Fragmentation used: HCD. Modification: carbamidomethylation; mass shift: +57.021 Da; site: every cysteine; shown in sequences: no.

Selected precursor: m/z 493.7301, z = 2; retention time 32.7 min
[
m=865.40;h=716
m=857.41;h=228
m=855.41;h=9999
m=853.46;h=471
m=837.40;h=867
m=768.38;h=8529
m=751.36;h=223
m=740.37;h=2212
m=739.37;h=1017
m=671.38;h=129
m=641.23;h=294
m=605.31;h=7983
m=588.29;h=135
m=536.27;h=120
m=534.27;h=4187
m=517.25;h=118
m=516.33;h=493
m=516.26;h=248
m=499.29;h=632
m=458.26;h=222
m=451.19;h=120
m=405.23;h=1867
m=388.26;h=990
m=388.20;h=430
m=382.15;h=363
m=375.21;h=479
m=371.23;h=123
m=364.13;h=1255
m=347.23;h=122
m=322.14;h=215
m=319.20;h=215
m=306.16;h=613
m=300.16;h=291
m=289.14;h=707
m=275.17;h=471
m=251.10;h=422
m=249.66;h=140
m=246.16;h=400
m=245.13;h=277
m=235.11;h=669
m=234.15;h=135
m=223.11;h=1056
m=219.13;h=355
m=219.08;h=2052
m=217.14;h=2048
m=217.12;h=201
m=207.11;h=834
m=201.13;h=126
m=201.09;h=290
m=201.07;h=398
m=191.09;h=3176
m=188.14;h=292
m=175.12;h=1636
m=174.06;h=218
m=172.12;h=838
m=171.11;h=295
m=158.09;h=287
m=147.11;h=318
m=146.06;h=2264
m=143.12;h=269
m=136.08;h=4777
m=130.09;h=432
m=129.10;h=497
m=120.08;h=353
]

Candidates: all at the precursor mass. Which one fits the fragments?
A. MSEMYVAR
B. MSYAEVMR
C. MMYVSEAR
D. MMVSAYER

Which one? B, MSYAEVMR.

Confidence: 0.99
Assignments: {"imm. Y": 136.08, "y1-NH3": 158.09, "y1": 175.12, "a2": 191.09, "b2-H2O": 201.07, "int AE": 201.09, "int YA-CO": 207.11, "b2": 219.08, "int SY-CO": 223.11, "int YA": 235.11, "int SY": 251.10, "y2-NH3": 289.14, "int AEV": 300.16, "y2": 306.16, "int SYA": 322.14, "b3-H2O": 364.13, "b3": 382.15, "y3-NH3": 388.20, "y3": 405.23, "int SYAE": 451.19, "y4-H2O": 516.26, "y4-NH3": 517.25, "y4": 534.27, "y5-NH3": 588.29, "y5": 605.31, "y6-NH3": 751.36, "y6": 768.38, "y7-H2O": 837.40, "y7": 855.41}